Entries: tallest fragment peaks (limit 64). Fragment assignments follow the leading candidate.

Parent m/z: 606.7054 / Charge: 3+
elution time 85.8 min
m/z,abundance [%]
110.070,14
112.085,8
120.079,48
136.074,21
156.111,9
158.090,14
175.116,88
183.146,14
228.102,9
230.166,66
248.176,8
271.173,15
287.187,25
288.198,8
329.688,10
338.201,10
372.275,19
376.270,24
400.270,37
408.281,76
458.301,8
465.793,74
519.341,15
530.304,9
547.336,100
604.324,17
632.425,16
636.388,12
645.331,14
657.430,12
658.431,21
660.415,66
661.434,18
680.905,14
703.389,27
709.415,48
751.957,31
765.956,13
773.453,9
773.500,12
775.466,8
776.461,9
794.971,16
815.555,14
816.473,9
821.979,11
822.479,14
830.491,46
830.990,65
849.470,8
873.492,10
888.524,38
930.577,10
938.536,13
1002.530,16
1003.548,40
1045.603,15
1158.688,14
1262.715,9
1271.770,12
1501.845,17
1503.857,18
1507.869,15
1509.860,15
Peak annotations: 547.336 -> b3, 175.116 -> y1, 408.281 -> y5++, 465.793 -> y6++, 660.415 -> b4, 230.166 -> tag ion, 120.079 -> F immonium, 709.415 -> b9++, 1003.548 -> b7, 888.524 -> b6, 400.270 -> b2, 287.187 -> b1, 372.275 -> a2, 632.425 -> a4, 1045.603 -> y7, 519.341 -> a3, 271.173 -> y2-NH3, 680.905 -> b8++, 645.331 -> internal-DDK(tmt)G, 815.555 -> y5, 158.090 -> y1-NH3, 1158.688 -> y8, 765.956 -> b10++, 773.500 -> b5, 636.388 -> y9++, 1271.770 -> y9, 930.577 -> y6, 530.304 -> internal-DK(tmt)G, 458.301 -> y4, 112.085 -> R-NH3 immonium, 288.198 -> y2
Best hit: (tmt)-GLFIIDDK(tmt)GILR, probability 99%
Modifications: a TMT 6/10/11-plex tag on the N-terminus and a TMT 6/10/11-plex tag on K8
Precursor error: -13.0 ppm
Explained intensity: 63%
Cleavages seen: 11 of 11
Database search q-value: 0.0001
Protein match: Peroxiredoxin-1 (Prdx1, P35700)
Residues: 129-140
Measured neutral mass: 1817.094 Da
Order not shown by the fragments: none

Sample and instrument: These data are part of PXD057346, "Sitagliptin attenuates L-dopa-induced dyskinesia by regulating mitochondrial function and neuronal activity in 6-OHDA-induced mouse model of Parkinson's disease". The sample was sourced from Mus musculus. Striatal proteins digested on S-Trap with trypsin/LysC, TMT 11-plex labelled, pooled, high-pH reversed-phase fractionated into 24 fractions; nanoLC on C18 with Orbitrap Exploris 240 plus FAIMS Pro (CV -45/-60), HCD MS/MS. Digestion protease: trypsin. The fragmentation method was HCD, and the measurements were made on Orbitrap Exploris 240.